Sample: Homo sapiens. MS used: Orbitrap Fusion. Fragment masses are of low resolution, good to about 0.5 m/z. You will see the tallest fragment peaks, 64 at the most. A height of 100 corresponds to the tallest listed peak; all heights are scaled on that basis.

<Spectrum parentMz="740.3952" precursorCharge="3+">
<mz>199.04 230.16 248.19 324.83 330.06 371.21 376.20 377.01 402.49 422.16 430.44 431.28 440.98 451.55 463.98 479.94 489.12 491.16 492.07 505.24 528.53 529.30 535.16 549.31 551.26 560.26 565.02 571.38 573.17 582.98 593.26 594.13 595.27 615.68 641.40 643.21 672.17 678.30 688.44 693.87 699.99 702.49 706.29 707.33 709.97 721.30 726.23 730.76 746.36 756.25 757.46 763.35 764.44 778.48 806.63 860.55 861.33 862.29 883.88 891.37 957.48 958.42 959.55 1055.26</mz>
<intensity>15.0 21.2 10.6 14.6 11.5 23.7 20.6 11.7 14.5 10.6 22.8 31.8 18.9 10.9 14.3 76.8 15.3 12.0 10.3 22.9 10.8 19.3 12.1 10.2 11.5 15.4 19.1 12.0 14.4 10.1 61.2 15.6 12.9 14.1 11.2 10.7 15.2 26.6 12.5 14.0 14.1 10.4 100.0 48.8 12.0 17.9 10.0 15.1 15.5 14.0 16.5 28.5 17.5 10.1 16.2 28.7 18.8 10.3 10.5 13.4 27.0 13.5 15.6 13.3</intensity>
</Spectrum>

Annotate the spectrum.
mz,ion
371.21,y3
479.94,y8++
528.53,y9++
582.98,b8++
593.26,b3
594.13,b3 13C
688.44,b4-H2O
706.29,b4
707.33,b4 13C
746.36,y6-H2O
757.46,y13++
763.35,y7-H3PO4

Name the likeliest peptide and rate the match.
1. [TMT6plex]-SFELPPYTPPPILS[Phospho]PVR, probability 99%

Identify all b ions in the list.
b3, b4 and b8.

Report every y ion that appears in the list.
y3, y8, y9 and y13.

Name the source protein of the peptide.
Mitotic deacetylase-associated SANT domain protein (MIDEAS, Q6PJG2), residues 648 to 664.

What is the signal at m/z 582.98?
m/z: 582.98 | Ion: b8++ | Description: the first 8 residues (SFELPPYT), charge 2+